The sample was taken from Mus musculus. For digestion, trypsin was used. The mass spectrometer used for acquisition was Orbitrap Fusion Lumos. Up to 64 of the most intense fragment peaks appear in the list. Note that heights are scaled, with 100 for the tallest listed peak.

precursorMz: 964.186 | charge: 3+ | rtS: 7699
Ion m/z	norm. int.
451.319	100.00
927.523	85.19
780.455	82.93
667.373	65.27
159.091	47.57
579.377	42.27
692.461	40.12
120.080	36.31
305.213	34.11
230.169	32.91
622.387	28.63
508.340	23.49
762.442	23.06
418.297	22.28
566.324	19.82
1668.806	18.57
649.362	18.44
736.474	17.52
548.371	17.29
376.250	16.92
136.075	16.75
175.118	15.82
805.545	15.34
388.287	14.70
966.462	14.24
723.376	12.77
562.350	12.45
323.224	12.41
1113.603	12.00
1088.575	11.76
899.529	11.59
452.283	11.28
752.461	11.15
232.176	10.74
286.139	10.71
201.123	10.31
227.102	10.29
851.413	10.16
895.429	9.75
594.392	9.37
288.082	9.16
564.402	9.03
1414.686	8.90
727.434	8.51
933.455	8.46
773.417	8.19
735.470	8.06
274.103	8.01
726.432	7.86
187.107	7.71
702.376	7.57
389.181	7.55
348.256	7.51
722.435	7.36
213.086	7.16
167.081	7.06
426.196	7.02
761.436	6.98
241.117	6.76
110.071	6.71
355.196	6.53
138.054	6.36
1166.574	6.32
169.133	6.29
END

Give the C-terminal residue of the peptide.
K, lysine.

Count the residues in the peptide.
21 residues long.

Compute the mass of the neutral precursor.
The calculation (m/z − 1.00728) × 3 returns 2889.536 Da.

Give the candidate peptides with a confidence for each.
[+304.2071]-GGFTIFWADDGLDTGDLLLQK[+304.2071]
Confidence: 99%
Other contenders: none found

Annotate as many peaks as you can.
120.080 → immonium F
159.091 → immonium W
274.103 → int. DTG
286.139 → int. DGL
288.082 → int. DDG
305.213 → whole tag
451.319 → y1
562.350 → y2-17
566.324 → b3
579.377 → y2
649.362 → b4-18
667.373 → b4
692.461 → y3
752.461 → a5
762.442 → b5-18
780.455 → b5
805.545 → y4
899.529 → a6
927.523 → b6
1113.603 → b7
1414.686 → b10

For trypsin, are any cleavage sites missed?
No site was missed.

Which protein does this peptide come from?
Cytosolic 10-formyltetrahydrofolate dehydrogenase (Aldh1l1, Q8R0Y6), residues 130 to 150.